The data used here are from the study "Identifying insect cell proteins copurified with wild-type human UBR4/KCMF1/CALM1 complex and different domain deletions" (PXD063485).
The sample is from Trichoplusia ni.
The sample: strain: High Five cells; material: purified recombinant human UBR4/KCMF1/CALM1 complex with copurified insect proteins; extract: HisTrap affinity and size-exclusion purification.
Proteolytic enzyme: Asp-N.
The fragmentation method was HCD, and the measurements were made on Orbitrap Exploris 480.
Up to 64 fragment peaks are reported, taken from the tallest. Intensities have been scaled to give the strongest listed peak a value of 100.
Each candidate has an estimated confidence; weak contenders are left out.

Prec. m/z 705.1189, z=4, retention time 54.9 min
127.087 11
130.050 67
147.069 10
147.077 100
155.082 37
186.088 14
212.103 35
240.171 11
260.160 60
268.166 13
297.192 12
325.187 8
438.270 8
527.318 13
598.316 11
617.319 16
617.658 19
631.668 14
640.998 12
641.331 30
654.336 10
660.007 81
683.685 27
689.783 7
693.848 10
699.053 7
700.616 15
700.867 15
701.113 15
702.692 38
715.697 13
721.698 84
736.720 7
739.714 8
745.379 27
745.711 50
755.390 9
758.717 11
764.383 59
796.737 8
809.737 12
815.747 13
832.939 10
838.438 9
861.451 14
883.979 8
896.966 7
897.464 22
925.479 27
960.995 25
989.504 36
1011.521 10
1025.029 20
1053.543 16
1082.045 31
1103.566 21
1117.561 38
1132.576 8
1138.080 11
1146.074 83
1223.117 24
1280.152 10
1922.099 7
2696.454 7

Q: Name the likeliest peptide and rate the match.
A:
* DAAPRKVAHTFRGAGEGAGAGAGGAGPGLLQ | firm

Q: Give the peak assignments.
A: {"y1": 147.077, "y2": 260.160, "y5": 527.318, "b16²⁺": 832.939, "b17²⁺": 861.451, "b18²⁺": 896.966, "b18³⁺": 598.316, "b19²⁺": 925.479, "b19³⁺": 617.319, "b20²⁺": 960.995, "b20³⁺": 640.998, "b21²⁺": 989.504, "b21³⁺": 660.007, "b22²⁺": 1025.029, "b22³⁺": 683.685, "b23²⁺": 1053.543, "b23³⁺": 702.692, "b24²⁺": 1082.045, "b24³⁺": 721.698, "b25²⁺": 1117.561, "b25³⁺": 745.379, "b26²⁺": 1146.074, "b26³⁺": 764.383, "b27³⁺": 796.737, "b28²⁺": 1223.117, "b28³⁺": 815.747, "y1-NH3": 130.050, "precursor-H2O⁴⁺": 700.616, "precursor-NH3⁴⁺": 700.867, "int(GP-CO)": 127.087, "int(GP)": 155.082, "int(GAG)": 186.088, "int(GPG)": 212.103, "int(PGL)": 268.166, "int(GPGL)": 325.187, "b19³⁺ M+1": 617.658, "precursor-NH3⁴⁺ M+1": 701.113, "b25³⁺ M+1": 745.711}

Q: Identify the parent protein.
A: 116 kDa U5 small nuclear ribonucleoprotein component (LOC113494621, A0A7E5VKK1), residues 451 to 481.

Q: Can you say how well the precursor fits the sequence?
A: m/z calculated: 705.1180. Resulting error: +1.2 ppm.

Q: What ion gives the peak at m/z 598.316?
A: The m/z 598.316 peak is b18³⁺, meaning the first 18 residues (DAAPRKVAHTFRGAGEGA), charge 3+.

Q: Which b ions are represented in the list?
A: b16, b17, b18, b19, b20, b21, b22, b23, b24, b25, b26, b27 and b28.